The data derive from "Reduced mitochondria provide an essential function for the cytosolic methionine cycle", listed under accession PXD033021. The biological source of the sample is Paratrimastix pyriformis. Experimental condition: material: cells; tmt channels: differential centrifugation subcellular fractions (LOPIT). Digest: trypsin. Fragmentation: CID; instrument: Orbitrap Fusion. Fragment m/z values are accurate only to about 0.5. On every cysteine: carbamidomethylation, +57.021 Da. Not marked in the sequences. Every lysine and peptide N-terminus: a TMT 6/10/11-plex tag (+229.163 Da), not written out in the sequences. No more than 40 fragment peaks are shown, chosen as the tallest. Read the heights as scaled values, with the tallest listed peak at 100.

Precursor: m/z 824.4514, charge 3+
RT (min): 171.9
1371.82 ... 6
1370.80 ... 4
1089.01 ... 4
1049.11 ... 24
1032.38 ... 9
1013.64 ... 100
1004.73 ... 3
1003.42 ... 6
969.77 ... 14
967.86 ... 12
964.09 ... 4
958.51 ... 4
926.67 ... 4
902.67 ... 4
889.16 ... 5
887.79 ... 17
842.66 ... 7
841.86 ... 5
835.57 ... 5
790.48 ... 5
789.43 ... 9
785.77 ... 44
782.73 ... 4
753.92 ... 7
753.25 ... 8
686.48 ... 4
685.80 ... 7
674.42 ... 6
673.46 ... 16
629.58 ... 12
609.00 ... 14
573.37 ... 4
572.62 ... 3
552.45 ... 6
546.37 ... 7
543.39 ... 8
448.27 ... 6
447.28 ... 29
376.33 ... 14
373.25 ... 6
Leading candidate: ICDDPQWLIQALDQVAK [high]
Mods: only the fixed ones; Mass error: +1.1 ppm; Bonds covered: 8 of 16; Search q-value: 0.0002; Protein match: Glutathione synthetase (PAPYR_1875, A0ABQ8URH2); Taxon: Paratrimastix pyriformis; Order taken from the database: I1-Q6, W7-L8, Q10-A11, D13-Q14
Fragment assignments: 376.33 -> y1; 447.28 -> y2; 448.27 -> y2 isotope; 546.37 -> y3; 629.58 -> b8++; 685.80 -> b9++; 785.77 -> b11++; 789.43 -> y5; 790.48 -> y5 isotope; 841.86 -> b12++; 902.67 -> y6; 958.51 -> b6; 1370.80 -> b9